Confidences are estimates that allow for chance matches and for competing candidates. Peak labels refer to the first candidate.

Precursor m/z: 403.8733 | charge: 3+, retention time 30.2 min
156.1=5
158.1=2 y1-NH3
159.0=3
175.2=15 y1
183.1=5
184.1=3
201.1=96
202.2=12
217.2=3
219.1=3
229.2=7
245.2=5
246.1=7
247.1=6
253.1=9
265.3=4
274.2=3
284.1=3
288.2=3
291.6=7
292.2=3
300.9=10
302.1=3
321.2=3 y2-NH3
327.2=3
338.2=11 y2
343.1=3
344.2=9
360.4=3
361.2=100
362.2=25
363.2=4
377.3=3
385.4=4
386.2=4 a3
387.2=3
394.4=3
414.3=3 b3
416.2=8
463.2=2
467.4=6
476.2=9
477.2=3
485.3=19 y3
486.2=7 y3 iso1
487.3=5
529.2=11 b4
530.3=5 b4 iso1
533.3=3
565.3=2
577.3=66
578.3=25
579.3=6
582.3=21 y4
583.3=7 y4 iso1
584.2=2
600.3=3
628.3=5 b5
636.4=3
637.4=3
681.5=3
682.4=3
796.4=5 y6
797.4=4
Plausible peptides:
1. IYHDVPFYR (90%)
PTMs: none | Chemical formula: C59H80N14O14 | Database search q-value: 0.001

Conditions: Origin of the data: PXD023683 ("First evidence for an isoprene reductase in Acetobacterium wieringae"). Sample conditions: organism: enrichment culture (Acetobacterium wieringae and Comamonas sp.); material: cells; medium: H2/bicarbonate minimal medium; treatment: isoprene; time: 10 days. The digesting enzyme was trypsin. The spectra come from Orbitrap Fusion Lumos, and fragmentation was by HCD. Fragment m/z values are accurate only to about 0.5.